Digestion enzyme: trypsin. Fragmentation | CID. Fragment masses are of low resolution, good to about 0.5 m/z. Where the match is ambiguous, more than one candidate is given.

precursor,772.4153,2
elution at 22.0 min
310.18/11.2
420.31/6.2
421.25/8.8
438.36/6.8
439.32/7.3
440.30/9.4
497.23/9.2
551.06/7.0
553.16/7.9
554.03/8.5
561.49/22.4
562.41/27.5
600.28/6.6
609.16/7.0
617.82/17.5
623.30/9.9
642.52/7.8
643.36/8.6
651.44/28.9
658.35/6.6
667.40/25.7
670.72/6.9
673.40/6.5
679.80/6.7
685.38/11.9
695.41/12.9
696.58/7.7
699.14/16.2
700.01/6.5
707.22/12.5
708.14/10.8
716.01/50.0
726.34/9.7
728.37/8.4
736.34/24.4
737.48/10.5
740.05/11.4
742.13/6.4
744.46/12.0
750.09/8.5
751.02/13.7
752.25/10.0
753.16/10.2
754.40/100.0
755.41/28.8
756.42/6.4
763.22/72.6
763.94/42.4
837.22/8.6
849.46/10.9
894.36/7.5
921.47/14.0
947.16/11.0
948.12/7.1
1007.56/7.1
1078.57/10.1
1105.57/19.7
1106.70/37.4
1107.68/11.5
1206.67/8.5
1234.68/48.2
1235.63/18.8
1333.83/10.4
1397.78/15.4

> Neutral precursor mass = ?
1542.816 Da, i.e. (m/z − 1.00728) × 2.

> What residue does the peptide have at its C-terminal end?
Lysine, symbol K.

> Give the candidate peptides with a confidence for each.
LPGAGARPEGTVQYK (high)

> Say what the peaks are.
mz,ion
763.22,prec-H2O 2+
716.01,y14 2+
1234.68,b13
1106.70,b12
667.40,y13 2+
1235.63,b13 M+1
617.82,b13 2+
1397.78,b14
921.47,y8
695.41,y6
1107.68,b12 M+1
310.18,y2
849.46,b9
1333.83,y13
623.30,b7
421.25,y3-NH3
554.03,b12 2+
1206.67,a13
439.32,a6
1007.56,b11
438.36,y3
658.35,y13-H2O 2+
420.31,y3-H2O